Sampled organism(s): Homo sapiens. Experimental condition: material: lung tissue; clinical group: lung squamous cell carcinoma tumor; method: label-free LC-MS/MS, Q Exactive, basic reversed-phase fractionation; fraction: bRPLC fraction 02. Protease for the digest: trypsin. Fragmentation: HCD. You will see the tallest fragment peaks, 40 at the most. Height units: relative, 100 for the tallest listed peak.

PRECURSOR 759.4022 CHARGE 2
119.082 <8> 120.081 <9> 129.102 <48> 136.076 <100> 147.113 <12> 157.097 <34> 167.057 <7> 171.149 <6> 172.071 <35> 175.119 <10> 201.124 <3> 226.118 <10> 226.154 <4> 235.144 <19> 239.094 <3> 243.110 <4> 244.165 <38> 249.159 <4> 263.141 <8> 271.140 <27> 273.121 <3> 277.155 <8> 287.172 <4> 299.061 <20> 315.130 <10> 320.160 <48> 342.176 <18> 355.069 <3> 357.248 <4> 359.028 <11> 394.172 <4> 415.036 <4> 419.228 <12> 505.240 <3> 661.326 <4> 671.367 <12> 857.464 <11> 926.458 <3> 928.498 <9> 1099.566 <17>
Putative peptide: (carb)-IYVGNASVAQDIPK
ID confidence: 0.99
Not ruled out: -
Modifications: carbamylation on the N-terminus | Monoisotopic mass: 1516.7886 Da | Precursor error: +0.8 ppm | Share of listed intensity explained: 75% | Protein match: Dual specificity protein phosphatase 3 (DUSP3, P51452) | Residues: 37-50 | Protein's organism: Homo sapiens | Observed mass: 1516.790 Da
Ions assigned:
m/z 129.102: a1
m/z 136.076: imm. Y
m/z 147.113: y1
m/z 157.097: b1
m/z 172.071: int(GN)
m/z 226.154: y2-H2O
m/z 243.110: int(GNA)
m/z 244.165: y2
m/z 271.140: int(VGN)
m/z 315.130: int(AQD)
m/z 320.160: b2
m/z 342.176: int(VGNA)
m/z 357.248: y3
m/z 419.228: b3
m/z 661.326: b6
m/z 671.367: y6
m/z 857.464: y8
m/z 928.498: y9
m/z 1099.566: y11